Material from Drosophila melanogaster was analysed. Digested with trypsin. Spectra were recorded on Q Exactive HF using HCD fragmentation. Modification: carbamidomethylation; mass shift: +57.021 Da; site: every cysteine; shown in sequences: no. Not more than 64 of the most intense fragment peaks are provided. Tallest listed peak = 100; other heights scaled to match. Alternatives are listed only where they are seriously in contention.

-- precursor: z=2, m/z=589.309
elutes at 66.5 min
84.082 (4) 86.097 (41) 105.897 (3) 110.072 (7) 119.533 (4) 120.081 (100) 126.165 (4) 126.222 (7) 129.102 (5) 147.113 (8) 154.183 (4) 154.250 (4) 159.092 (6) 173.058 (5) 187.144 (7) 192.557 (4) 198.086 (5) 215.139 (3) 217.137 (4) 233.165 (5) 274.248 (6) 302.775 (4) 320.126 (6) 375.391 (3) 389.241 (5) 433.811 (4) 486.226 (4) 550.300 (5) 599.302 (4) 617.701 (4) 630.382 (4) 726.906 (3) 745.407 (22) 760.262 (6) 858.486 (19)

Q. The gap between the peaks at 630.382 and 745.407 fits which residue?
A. The distance between the peaks is 115.025, which fits the residue mass of aspartate (D), 115.027.

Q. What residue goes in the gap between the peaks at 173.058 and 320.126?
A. The residue matching the gap of 147.068 is phenylalanine (F), residue mass 147.068.

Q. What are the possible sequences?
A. DGFLDLQELK
Probability correct: 99%

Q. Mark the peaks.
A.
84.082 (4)[imm K-NH3] 86.097 (41)[imm L/I] 105.897 (3)[unassigned] 110.072 (7)[unassigned] 119.533 (4)[unassigned] 120.081 (100)[imm F] 126.165 (4)[unassigned] 126.222 (7)[unassigned] 129.102 (5)[y1-H2O] 147.113 (8)[y1] 154.183 (4)[unassigned] 154.250 (4)[unassigned] 159.092 (6)[unassigned] 173.058 (5)[b2] 187.144 (7)[unassigned] 192.557 (4)[unassigned] 198.086 (5)[unassigned] 215.139 (3)[unassigned] 217.137 (4)[unassigned] 233.165 (5)[unassigned] 274.248 (6)[unassigned] 302.775 (4)[unassigned] 320.126 (6)[b3] 375.391 (3)[unassigned] 389.241 (5)[y3] 433.811 (4)[unassigned] 486.226 (4)[unassigned] 550.300 (5)[unassigned] 599.302 (4)[unassigned] 617.701 (4)[unassigned] 630.382 (4)[y5] 726.906 (3)[unassigned] 745.407 (22)[y6] 760.262 (6)[unassigned] 858.486 (19)[y7]

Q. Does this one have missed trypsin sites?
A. There are none.

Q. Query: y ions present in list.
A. y1, y3, y5, y6 and y7.